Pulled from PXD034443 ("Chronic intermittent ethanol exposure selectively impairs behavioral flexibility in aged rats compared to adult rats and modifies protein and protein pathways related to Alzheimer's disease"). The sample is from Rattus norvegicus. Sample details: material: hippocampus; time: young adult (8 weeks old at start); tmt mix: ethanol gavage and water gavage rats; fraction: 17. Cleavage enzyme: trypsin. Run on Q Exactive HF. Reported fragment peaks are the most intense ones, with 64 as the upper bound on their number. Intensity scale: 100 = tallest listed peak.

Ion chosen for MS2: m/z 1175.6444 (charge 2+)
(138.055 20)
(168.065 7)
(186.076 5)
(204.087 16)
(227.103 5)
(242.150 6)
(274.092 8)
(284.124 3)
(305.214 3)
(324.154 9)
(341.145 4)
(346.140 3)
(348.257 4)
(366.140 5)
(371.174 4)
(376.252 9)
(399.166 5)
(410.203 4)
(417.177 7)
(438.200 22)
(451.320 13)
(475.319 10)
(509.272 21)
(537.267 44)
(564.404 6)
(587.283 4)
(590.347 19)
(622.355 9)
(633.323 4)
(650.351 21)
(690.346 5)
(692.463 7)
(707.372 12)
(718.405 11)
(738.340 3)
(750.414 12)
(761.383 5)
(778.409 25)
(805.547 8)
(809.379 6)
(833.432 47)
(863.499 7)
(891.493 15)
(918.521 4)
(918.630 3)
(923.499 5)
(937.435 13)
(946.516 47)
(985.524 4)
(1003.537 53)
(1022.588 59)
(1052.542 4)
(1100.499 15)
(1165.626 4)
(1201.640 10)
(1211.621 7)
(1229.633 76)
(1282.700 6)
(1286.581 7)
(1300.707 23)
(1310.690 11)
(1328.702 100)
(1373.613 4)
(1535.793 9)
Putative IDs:
1) (tmtpro)-AVDQDLGPEVPPENVLGALL (90%)
Theoretical neutral mass: 2349.2752 Da
Precursor error: -0.4 ppm
Backbone bonds with an ion: 9 of 19
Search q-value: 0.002
Protein's organism: Rattus norvegicus
Measured neutral mass: 2349.274 Da
Specificity: one end was not made by the enzyme
Identified fragments: PE internal (227.103), LGA internal (242.150), GPE internal (284.124), tag ion (305.214), PPE internal (324.154), PEN internal (341.145), a1 (348.257), b1 (376.252), PPEN internal (438.200), b2 (475.319), PPENV internal (537.267), b3 (590.347), PPENVL internal (650.351), b4 (718.405), b5 (833.432), a6 (918.521), b6 (946.516), b7-H2O (985.524), b7 (1003.537), y10 (1022.588), a9 (1201.640), b9-H2O (1211.621), b9 (1229.633), a10 (1300.707), b10-H2O (1310.690), b10 (1328.702)